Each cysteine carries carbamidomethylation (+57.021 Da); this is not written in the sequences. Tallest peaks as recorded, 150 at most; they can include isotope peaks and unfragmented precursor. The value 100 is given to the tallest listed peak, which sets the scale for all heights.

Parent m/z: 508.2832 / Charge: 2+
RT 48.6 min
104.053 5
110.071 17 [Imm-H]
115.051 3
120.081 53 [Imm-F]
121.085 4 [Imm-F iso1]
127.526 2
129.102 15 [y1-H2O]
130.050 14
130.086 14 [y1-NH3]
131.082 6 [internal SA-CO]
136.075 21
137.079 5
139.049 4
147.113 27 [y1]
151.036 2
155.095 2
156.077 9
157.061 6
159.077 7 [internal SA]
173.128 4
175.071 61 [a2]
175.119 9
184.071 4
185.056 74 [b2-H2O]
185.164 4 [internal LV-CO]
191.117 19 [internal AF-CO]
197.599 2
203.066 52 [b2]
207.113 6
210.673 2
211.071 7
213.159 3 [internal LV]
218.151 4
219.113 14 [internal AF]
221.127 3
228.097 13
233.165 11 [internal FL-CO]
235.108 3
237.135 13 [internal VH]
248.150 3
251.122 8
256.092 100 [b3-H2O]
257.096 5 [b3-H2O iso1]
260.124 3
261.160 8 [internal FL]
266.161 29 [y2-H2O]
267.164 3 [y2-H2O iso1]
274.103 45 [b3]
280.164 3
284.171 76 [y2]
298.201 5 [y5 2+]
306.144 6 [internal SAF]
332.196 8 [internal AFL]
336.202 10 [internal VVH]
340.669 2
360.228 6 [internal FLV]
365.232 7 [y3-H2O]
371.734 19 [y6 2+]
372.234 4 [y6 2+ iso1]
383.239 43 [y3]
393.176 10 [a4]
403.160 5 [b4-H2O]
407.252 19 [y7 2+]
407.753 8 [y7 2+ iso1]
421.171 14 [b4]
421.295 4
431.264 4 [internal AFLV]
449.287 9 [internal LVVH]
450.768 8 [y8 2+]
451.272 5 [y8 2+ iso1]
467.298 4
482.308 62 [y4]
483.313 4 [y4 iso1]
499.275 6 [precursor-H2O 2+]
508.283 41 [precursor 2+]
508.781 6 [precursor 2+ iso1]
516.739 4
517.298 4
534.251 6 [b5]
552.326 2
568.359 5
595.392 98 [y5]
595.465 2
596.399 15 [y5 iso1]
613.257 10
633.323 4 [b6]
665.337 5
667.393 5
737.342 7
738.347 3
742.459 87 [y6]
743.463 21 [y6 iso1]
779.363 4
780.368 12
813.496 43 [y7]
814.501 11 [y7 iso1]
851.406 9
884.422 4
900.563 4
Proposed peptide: DSAFLVVHK - secure
Mods: none
Elemental formula: C47H74N12O13
Monoisotopic mass: 1014.5498 Da
Matched intensity: 84%
Bond coverage: 8 of 8
Observed mass: 1014.552 Da
Peptide ends: one end was not made by the enzyme
Order taken from the database: none

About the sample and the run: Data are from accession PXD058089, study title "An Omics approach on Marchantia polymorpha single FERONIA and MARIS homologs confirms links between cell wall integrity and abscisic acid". The sample was obtained from Marchantia polymorpha. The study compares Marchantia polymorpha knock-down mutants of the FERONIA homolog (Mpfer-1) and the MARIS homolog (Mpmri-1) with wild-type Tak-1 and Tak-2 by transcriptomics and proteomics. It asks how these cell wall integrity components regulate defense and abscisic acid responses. The sample: run type: fraction series; material: thallus with rhizoids; pooled conditions: Tak-1, Tak-2, Mpfer-1, Mpmri-1; extract: strong cation exchange fractionation; fraction: SCX fraction 7. enzyme=trypsin. Fragmentation: HCD; instrument: Q Exactive Plus.